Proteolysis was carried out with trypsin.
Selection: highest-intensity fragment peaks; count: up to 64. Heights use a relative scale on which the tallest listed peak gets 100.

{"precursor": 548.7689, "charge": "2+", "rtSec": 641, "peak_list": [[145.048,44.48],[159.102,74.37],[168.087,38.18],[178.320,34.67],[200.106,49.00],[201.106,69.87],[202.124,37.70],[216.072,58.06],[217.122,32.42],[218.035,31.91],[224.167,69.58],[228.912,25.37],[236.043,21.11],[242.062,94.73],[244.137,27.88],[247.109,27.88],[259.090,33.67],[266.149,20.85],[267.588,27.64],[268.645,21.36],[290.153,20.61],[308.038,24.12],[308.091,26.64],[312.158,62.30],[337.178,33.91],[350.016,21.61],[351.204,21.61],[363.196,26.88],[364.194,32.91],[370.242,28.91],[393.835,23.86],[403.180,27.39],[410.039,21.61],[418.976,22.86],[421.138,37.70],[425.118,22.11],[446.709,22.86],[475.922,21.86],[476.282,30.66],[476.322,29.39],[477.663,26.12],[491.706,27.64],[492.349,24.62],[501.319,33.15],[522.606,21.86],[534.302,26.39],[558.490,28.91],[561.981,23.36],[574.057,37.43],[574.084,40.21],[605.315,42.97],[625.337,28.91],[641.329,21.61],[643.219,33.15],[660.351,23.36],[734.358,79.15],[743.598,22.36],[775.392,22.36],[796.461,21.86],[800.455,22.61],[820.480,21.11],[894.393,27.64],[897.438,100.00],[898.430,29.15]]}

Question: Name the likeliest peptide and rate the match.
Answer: AQYEEITSR (confidence 99%)

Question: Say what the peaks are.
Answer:
200.11	b2
244.14	y2-H2O
363.20	y3
476.28	y4
605.32	y5
734.36	y6
897.44	y7

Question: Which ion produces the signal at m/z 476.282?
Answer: The peak at m/z 476.282 is y4: the last 4 residues (ITSR), charge 1+.

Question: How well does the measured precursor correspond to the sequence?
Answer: m/z calculated: 548.7671. Resulting error: +3.3 ppm.

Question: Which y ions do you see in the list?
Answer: y3, y4, y5, y6 and y7.

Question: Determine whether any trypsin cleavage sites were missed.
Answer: Missed sites: 0.